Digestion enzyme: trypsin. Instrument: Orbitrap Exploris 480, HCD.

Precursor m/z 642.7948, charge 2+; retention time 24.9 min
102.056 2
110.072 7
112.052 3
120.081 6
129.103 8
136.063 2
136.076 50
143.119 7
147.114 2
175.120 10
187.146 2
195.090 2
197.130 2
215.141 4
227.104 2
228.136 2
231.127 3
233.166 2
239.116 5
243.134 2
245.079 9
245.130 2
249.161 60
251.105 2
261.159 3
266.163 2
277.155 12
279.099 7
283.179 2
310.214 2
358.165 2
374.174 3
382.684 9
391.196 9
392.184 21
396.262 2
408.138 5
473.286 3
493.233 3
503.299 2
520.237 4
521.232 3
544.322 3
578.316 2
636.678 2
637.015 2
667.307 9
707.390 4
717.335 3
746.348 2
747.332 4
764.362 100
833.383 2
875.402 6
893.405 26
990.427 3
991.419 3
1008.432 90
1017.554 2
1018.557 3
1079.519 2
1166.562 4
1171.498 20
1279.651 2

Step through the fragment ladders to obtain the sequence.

Precursor (2+) at m/z 642.7948: neutral mass 1283.575 Da.

y ions: C-terminus first, starting mass water plus a proton (19.018):
y1 175.120: +156.102 = R
y3 391.196: +216.076 = possibly C + L/I, or D + T, or E + S
y4 520.237: +129.041 = E
y5 667.307: +147.070 = F
y6 764.362: +97.055 = P
y7 893.405: +129.043 = E
y8 1008.432: +115.027 = D
y9 1171.498: +163.066 = Y
From the final y ion to the whole peptide (MH+): 113.08 = L/I

Series: b; read from: N-terminus; start: a proton (1.007):
b2 277.155: +276.148 = possibly L/I + Y
b3 392.184: +115.029 = D
b4 521.232: +129.048 = E

Result: LYDEPFE{216.076}R, incomplete where a mass is shown. Read L as L or I.

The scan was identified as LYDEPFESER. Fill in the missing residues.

SE accounts for the 216.076 gap (calc. 216.075).
Its calculated mass is 1283.567 Da, and the precursor gives 1283.575.

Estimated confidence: almost certain
Labelled peaks:
mz,ion
102.056,immonium E
120.081,immonium F
136.076,immonium Y
175.120,y1
227.104,internal EP
245.079,internal DE
245.130,internal PF
249.161,a2
251.105,internal YD-28
277.155,b2
279.099,internal YD
374.174,b3-18
382.684,y6(2+)
391.196,y3
392.184,b3
493.233,a4
520.237,y4
521.232,b4
667.307,y5
746.348,y6-18
747.332,b6-18
764.362,y6
875.402,y7-18
893.405,y7
990.427,y8-18
1008.432,y8
1171.498,y9